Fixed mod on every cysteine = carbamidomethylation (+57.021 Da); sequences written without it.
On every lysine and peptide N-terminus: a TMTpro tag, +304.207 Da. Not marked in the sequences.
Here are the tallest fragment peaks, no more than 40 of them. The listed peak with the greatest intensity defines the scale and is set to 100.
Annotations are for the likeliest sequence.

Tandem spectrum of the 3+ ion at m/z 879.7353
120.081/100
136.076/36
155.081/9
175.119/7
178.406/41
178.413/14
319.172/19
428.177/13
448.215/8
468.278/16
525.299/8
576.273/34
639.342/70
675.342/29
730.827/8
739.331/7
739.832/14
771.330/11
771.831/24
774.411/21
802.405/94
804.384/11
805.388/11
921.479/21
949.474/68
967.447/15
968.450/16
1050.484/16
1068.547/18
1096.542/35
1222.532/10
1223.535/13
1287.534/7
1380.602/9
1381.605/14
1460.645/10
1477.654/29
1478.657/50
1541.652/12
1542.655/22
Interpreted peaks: 175.12 (y1+); 319.17 (y3+); 448.22 (y4+); 576.27 (y6+); 675.34 (y7+); 804.38 (y8+); 967.45 (y9+); 1541.65 (y15+); 771.33 (y15++); 468.28 (b1+); 525.30 (b2+); 639.34 (b3+); 802.41 (b4+); 949.47 (b5+); 1096.54 (b6+); 1050.48 (y10-CH4SO+); 1222.53 (y12-CH4SO+); 1380.60 (y14-CH4SO+); 1477.65 (y15-CH4SO+); 739.33 (y15-CH4SO++); 774.41 (a4+); 921.48 (a5+); 1068.55 (a6+); 155.08 (int. PG); 428.18 (int. PGTGD); 120.08 (imm. F); 136.08 (imm. Y); 805.39 (y8+ isotope); 968.45 (y9+ isotope); 1223.54 (y12-CH4SO+ isotope); 1381.61 (y14-CH4SO+ isotope); 1478.66 (y15-CH4SO+ isotope)
Proposed sequence: YGNYFFPGTGDM[+15.9949]YEVGAESGR - 0.99
Modified residues: oxidation on M12 | Molecular formula: C112[13C]7H166N26[15N]2O38S | Calculated mass: 2636.1814 Da | Error: +1.0 ppm | Backbone bonds with an ion: 13 of 20 | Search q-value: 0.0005 | Protein match: Histone deacetylase 3 (HDAC3, O15379) | Protein positions: 195-215 | Species: Homo sapiens | Neutral mass: 2636.184 Da | Residues whose order the peaks leave open: P7-M12, G16-A17, S19-G20

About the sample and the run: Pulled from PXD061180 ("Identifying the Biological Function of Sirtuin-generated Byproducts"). The sample material stems from Homo sapiens. Sample conditions: strain: HCT116; material: cell lysate; extract: soluble fraction after 48-58 °C heat gradient; multiplexed treatments: water control, O-acetyl-ADP-ribose, ADP-ribose, nicotinamide, NAD, AMP (1 mM each). Peptides were generated by digestion with trypsin. Fragmentation by HCD; spectra measured on Orbitrap Fusion Lumos.